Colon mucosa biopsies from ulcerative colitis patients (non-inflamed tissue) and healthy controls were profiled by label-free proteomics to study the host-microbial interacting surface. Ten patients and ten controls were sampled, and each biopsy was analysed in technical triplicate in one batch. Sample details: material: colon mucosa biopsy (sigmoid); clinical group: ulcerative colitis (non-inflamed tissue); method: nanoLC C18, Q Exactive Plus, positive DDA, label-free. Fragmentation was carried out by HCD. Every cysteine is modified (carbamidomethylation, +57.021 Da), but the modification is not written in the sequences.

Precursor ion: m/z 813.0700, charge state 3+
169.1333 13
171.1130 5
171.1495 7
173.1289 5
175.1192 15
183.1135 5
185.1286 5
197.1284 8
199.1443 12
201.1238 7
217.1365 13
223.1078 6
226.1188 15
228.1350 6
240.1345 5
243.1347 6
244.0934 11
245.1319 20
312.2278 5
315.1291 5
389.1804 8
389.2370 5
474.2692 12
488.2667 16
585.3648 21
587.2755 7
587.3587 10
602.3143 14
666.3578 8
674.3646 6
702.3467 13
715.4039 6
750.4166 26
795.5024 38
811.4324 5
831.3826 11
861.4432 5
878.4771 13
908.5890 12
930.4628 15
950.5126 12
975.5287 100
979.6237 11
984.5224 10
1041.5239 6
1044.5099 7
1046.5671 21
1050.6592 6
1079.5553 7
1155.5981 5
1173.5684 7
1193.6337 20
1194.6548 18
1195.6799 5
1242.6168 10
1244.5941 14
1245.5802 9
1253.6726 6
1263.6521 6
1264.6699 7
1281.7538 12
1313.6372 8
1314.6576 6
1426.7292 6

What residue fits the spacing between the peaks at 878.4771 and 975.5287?
The gap equals 97.0516 and corresponds to proline (P), which has a residue mass of 97.0528.

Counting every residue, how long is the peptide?
Length: 21 residues.

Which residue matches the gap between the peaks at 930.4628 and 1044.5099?
Gap 114.0471: asparagine (N), residue mass 114.0429.

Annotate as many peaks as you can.
171.1130 [int AV], 175.1192 [y1], 185.1286 [int LA], 226.1188 [b2-H2O], 244.0934 [int NE], 315.1291 [int NEA], 389.1804 [int PQY], 474.2692 [y4], 488.2667 [y8²⁺], 587.2755 [b10²⁺], 587.3587 [y5], 702.3467 [b6], 750.4166 [y6], 861.4432 [y7-NH3], 878.4771 [y7], 930.4628 [b8], 975.5287 [y8], 1044.5099 [b9], 1046.5671 [y9], 1193.6337 [y10], 1244.5941 [b11], 1264.6699 [y11]

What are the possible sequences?
1. KDMDLVEVNEAFAPQYLAVER [good]

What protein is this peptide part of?
3-ketoacyl-CoA thiolase, mitochondrial (ACAA2, P42765), residues 312 to 332.

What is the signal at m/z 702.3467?
m/z 702.3467 is assigned as b6, that is, the first 6 residues (KDMDLV), charge 1+.